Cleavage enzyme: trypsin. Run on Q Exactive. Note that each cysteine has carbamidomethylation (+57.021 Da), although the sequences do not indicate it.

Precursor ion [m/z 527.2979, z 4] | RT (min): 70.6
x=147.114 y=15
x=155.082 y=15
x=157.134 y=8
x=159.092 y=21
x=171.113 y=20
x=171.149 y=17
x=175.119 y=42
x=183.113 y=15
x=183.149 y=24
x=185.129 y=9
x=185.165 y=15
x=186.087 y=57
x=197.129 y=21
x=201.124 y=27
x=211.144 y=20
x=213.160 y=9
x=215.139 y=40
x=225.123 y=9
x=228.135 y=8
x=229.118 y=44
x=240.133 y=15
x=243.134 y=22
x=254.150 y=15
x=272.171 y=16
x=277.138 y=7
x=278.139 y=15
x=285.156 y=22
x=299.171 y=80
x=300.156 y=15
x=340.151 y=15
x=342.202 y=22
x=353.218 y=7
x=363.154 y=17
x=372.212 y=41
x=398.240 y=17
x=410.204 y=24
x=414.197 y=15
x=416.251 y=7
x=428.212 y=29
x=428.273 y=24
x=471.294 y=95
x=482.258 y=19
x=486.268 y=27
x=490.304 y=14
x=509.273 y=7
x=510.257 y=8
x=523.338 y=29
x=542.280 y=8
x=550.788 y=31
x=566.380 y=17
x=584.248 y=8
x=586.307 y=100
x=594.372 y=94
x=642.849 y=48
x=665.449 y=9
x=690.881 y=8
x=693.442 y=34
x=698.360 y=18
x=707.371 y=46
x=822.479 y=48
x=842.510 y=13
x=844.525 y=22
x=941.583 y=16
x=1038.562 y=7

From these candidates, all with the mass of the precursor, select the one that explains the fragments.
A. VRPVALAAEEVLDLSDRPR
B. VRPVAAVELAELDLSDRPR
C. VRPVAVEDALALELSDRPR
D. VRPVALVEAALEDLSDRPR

Option B.

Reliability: 0.99
Fragment ions: y10++ (586.31); b6+ (594.37); b8+ (822.48); y11++ (642.85); y12++ (707.37); y1+ (175.12); y6++ (372.21); b7+ (693.44); y9++ (550.79); b5+ (523.34); y8++ (486.27); y3+ (428.27); internal VEL (342.20); y12-H2O++ (698.36); a6+ (566.38); y2+ (272.17); internal AVE (300.16); a7+ (665.45); y9-NH3++ (542.28)